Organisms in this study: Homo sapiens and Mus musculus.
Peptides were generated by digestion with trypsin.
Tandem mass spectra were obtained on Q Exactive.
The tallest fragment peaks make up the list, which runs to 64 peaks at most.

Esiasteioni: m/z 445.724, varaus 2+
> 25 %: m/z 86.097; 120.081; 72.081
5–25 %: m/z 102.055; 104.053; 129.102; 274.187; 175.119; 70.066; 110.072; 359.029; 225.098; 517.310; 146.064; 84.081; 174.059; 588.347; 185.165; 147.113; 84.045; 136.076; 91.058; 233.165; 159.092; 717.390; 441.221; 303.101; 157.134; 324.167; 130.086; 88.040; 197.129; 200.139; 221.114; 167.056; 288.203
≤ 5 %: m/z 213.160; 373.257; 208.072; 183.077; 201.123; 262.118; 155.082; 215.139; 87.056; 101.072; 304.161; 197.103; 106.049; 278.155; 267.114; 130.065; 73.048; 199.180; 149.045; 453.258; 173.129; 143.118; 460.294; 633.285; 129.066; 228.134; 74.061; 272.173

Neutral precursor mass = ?
The m/z less the proton mass (1.00728), all multiplied by 2, is 889.433 Da.

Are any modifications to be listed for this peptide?
Yes, report acetylation on the N-terminus.

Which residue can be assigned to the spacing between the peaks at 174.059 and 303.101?
The two peaks differ by 129.042; this matches glutamate (E), residue mass 129.043.

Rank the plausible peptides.
[Acetyl]-MEAGSVVR (prob. 0.99)

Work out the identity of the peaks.
72.081 [V immonium]; 102.055 [E immonium]; 104.053 [M immonium]; 274.187 [y2]; 175.119 [y1]; 517.310 [y5]; 146.064 [a1]; 174.059 [b1]; 588.347 [y6]; 84.045 [E-18 immonium]; 717.390 [y7]; 303.101 [b2]; 373.257 [y3]

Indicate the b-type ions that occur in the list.
b1 and b2.

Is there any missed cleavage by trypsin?
Count: 0.

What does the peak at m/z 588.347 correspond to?
The ion y6 accounts for m/z 588.347: the last 6 residues (AGSVVR), charge 1+.

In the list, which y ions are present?
y1, y2, y3, y5, y6 and y7.